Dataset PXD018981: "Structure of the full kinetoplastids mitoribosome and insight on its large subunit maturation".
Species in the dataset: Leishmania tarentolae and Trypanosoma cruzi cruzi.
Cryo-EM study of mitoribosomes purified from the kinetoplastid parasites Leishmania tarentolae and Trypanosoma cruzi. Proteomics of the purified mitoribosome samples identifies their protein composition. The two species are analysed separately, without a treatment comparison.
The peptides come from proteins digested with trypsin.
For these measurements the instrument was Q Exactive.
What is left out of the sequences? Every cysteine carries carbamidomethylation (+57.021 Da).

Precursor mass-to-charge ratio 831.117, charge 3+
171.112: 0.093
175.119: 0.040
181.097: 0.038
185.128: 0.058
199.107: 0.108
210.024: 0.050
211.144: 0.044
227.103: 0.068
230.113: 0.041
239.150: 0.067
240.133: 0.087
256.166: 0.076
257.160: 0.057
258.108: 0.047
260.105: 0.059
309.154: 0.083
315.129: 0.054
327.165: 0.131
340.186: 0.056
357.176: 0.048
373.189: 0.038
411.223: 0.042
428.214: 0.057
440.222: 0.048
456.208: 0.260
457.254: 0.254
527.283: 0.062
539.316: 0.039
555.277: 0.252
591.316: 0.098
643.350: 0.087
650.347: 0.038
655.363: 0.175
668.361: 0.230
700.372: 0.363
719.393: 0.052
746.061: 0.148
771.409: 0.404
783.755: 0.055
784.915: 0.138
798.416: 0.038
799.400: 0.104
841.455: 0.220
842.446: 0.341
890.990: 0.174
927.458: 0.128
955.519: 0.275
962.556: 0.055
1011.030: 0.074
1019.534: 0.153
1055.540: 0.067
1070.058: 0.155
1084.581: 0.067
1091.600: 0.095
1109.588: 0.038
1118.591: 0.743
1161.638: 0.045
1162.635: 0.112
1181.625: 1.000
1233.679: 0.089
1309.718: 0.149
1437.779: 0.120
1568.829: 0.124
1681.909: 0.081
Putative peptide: AAIPTQEVLMQKPELAAGSVPNAR, probability 0.99
Modified residues: none
Molecular formula: C108H183N31O34S
Intensity explained: 83%
Observed mass: 2490.329 Da
Residues whose order the peaks leave open: Q6-E7, E14-L15, S19-V20, P21-A23
Assigned peaks:
m/z 1181.625: y12
m/z 1118.591: y21^2
m/z 771.409: y8
m/z 700.372: y7
m/z 842.446: y9
m/z 456.208: PTQE internal
m/z 457.254: y4
m/z 555.277: PTQEV internal
m/z 668.361: PTQEVL internal
m/z 841.455: y16^2
m/z 655.363: y13^2
m/z 890.990: y17^2
m/z 1070.058: y20^2
m/z 1019.534: y19^2
m/z 1309.718: y13
m/z 746.061: y21^3
m/z 784.915: y15^2
m/z 327.165: PTQ internal
m/z 1568.829: y15
m/z 1437.779: y14
m/z 199.107: PT internal
m/z 591.316: y12^2
m/z 171.112: PT-CO internal
m/z 643.350: y6
m/z 309.154: PTQ-H2O internal
m/z 1681.909: y16
m/z 256.166: b3
m/z 1011.030: y19-NH3^2
m/z 227.103: PE internal
m/z 1084.581: y11
m/z 260.105: MQ internal
m/z 185.128: AI internal
m/z 257.160: QK internal
m/z 340.186: PEL internal
m/z 783.755: y22^3
m/z 719.393: y14^2
m/z 357.176: QEV internal
m/z 440.222: y4-NH3
m/z 258.108: QE internal
m/z 211.144: IP internal
m/z 411.223: PELA internal
m/z 230.113: TQ internal
m/z 175.119: y1
m/z 1109.588: y21-H2O^2
m/z 181.097: PT-H2O internal
m/z 373.189: LMQ internal